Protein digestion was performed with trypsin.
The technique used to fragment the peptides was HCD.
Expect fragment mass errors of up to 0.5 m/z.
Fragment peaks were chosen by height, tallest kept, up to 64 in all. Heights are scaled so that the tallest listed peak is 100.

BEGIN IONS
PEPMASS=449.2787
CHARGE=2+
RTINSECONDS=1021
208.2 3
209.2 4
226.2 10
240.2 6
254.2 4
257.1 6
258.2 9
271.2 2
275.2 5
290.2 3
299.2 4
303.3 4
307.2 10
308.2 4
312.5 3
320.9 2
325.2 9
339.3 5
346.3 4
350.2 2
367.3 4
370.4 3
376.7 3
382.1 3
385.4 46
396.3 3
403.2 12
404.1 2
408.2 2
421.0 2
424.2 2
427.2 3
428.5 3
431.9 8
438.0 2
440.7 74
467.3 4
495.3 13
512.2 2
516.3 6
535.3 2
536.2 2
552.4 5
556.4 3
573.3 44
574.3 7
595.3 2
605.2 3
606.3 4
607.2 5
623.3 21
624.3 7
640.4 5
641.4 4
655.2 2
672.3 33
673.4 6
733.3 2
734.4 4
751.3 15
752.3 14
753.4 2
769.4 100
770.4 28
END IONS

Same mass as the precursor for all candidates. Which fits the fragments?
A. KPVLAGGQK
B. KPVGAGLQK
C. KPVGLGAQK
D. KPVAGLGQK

C, KPVGLGAQK.

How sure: confident
Ions assigned:
208.2	b2-H2O
209.2	b2-NH3
226.2	b2
257.1	y2-H2O
258.2	y2-NH3
275.2	y2
307.2	b3-H2O
325.2	b3
346.3	y3
382.1	b4
385.4	y8++
403.2	y4
404.1	y4 M+1
495.3	b5
516.3	y5
535.3	b6-NH3
552.4	b6
573.3	y6
574.3	y6 M+1
605.2	b7-H2O
623.3	b7
624.3	b7 M+1
672.3	y7
673.4	y7 M+1
734.4	b8-NH3
751.3	b8
769.4	y8
770.4	y8 M+1